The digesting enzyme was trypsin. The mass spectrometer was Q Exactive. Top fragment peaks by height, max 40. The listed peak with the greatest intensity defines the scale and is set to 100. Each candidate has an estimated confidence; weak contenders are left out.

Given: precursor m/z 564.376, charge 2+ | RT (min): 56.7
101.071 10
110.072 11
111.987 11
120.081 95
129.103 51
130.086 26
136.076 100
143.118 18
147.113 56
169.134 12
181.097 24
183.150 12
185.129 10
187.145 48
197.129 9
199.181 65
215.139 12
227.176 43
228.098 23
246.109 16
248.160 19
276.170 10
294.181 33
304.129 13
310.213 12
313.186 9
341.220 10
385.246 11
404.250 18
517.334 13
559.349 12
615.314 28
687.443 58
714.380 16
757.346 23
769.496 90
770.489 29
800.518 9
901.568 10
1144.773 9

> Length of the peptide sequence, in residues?
Its length is 11 residues.

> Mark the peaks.
y1 147.113 | y2 248.160 | y4 404.250 | y5 517.334 | y7 687.443 | y8 800.518 | y9 901.568 | b2 227.176 | y1-18 129.103 | y1-17 130.086 | b3-18 310.213 | a2 199.181 | internal-GIIG 341.220 | internal-LTIG 385.246

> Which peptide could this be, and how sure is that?
#1 LLTIGIIGVTK	99%

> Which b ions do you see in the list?
b2.